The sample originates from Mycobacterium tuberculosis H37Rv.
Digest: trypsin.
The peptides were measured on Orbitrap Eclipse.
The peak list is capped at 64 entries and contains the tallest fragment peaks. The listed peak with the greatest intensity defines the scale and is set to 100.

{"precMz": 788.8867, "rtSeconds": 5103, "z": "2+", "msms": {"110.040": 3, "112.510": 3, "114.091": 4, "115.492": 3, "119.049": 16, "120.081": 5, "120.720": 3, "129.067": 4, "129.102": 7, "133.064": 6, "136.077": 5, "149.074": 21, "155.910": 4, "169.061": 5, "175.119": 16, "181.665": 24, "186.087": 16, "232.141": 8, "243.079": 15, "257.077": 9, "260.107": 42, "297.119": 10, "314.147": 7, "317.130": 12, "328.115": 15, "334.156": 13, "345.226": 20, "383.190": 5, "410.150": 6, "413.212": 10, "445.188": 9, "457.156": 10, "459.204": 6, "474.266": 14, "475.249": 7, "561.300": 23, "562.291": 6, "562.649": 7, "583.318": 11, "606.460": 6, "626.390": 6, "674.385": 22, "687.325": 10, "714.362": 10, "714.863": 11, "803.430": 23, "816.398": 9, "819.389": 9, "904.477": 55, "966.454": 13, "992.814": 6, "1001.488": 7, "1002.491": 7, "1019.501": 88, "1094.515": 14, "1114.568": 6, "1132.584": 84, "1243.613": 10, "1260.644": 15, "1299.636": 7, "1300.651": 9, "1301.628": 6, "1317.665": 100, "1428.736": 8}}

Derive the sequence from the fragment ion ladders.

In neutral form, the 2+ precursor at m/z 788.8867 has a mass of 1575.759 Da.

Reading the y ions from the C-terminus, with water plus a proton (19.018) as the start:
y1 175.119: +156.101 = R
y2 232.141: +57.022 = G
y3 345.226: +113.085 = L/I
y4 474.266: +129.040 = E
y5 561.300: +87.034 = S
y6 674.385: +113.085 = L/I
y7 803.430: +129.045 = E
y8 904.477: +101.047 = T
y9 1019.501: +115.024 = D
y10 1132.584: +113.083 = L/I
y11 1260.644: +128.060 = Q
y12 1317.665: +57.021 = G
What remains between the final y ion and the whole peptide (MH+)? 259.10 = a mass that would fit C(+57.02) + V, or M + Q

b ladder, starting at 1.007 for a proton, read from the N-terminus:
b2 260.107: +259.100 = a mass that would fit C(+57.02) + V, or M + Q
b3 317.130: +57.023 = G
b4 445.188: +128.058 = Q

Sequence with mass gaps: (259.100 Da)GQLDTELSELGR. L = Leu or Ile.

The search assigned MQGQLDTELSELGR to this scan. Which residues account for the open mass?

Gap 259.100 -> MQ (259.099)
The peptide's calculated mass is 1575.756 Da.

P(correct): 0.99
Identified fragments: y1 = 175.119, int QG = 186.087, y2 = 232.141, b2-NH3 = 243.079, b2 = 260.107, int QGQ = 314.147, b3 = 317.130, y3 = 345.226, b4 = 445.188, y4 = 474.266, y5 = 561.300, y6 = 674.385, y13-H2O(2+) = 714.362, y13-H2O(2+) isotope = 714.863, y7 = 803.430, y8 = 904.477, y9-H2O = 1001.488, y9-H2O isotope = 1002.491, y9 = 1019.501, y10-H2O = 1114.568, y10 = 1132.584, y11-NH3 = 1243.613, y11 = 1260.644, y12-NH3 = 1300.651, y12 = 1317.665